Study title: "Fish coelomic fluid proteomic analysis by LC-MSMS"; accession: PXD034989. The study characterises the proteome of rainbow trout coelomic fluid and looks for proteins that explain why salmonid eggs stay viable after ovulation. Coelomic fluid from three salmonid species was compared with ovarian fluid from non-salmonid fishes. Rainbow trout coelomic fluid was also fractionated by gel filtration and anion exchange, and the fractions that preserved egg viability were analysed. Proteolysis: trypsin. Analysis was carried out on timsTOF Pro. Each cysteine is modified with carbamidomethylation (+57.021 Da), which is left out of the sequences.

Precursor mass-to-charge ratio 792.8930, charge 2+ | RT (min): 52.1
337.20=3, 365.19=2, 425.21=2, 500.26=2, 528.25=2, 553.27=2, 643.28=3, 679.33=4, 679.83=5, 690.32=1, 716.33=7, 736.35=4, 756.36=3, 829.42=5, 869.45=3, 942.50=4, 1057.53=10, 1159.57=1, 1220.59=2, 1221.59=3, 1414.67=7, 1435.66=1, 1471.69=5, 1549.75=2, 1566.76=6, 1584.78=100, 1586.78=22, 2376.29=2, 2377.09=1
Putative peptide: LGGHYDLLYQYSR (99%)
PTMs: none
Monoisotopic mass: 1583.7732 Da
Mass error: -1.1 ppm
Intensity explained: 82%
Bonds covered: 10 of 12
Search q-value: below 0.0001
Measured neutral mass: 1583.771 Da
Residues whose order the peaks leave open: Y11-R13
Explained peaks:
337.20=3 a(4)+, 365.19=2 b(4)+, 425.21=2 y(3)+, 500.26=2 a(5)+, 528.25=2 b(5)+, 553.27=2 y(4)+, 643.28=3 b(6)+, 679.33=4 y(10)++, 679.83=5 y(10)++ M+1, 690.32=1 ?, 716.33=7 y(5)+, 736.35=4 y(12)++, 756.36=3 b(7)+, 829.42=5 y(6)+, 869.45=3 b(8)+, 942.50=4 y(7)+, 1057.53=10 y(8)+, 1159.57=1 ?, 1220.59=2 y(9)+, 1221.59=3 ?, 1414.67=7 y(11)+, 1435.66=1 ?, 1471.69=5 y(12)+, 1549.75=2 ?, 1566.76=6 ?, 1584.78=100 precursor+, 1586.78=22 ?, 2376.29=2 ?, 2377.09=1 ?